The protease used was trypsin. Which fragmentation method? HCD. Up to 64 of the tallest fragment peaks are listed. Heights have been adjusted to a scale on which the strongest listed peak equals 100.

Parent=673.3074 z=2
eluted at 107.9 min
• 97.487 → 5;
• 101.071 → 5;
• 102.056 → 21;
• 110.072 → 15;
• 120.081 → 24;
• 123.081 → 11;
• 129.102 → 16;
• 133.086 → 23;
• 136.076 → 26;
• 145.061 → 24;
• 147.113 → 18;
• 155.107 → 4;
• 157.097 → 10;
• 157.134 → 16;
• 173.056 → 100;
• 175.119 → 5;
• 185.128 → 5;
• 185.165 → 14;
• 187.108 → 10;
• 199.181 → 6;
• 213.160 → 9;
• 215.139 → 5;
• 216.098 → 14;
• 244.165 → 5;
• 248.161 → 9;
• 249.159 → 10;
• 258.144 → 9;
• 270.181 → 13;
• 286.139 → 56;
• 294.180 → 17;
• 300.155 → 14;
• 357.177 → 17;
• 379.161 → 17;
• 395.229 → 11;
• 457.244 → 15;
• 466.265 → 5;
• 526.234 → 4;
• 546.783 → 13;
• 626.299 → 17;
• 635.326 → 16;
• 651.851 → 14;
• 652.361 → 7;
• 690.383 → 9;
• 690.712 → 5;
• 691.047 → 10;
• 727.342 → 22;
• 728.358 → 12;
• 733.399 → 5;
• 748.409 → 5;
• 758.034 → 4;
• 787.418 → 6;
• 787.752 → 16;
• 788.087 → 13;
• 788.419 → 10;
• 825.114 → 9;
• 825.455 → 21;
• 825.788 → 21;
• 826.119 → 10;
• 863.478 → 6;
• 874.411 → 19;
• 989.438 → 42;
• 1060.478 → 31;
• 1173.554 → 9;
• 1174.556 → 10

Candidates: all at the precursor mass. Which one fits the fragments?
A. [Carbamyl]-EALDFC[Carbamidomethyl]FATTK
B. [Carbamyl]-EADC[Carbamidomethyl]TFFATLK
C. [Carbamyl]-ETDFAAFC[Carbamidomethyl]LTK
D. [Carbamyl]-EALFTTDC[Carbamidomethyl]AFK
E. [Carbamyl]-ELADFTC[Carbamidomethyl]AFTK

[Carbamyl]-ELADFTC[Carbamidomethyl]AFTK, option E. Tally of matched b and y ions: 8 for A, 3 for B, 4 for C, 6 for D and 13 for E.

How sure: 99%
Matched peaks:
imm E: 102.056
imm F: 120.081
y1-H2O: 129.102
a1: 145.061
y1: 147.113
internal LA-CO: 157.134
b1: 173.056
internal LA: 185.128
y2: 248.161
a2: 258.144
b2: 286.139
internal LAD: 300.155
b3: 357.177
y3: 395.229
y4: 466.265
y5: 626.299
y6: 727.342
y7: 874.411
y8: 989.438
y9: 1060.478
y10: 1173.554
y10 isotope: 1174.556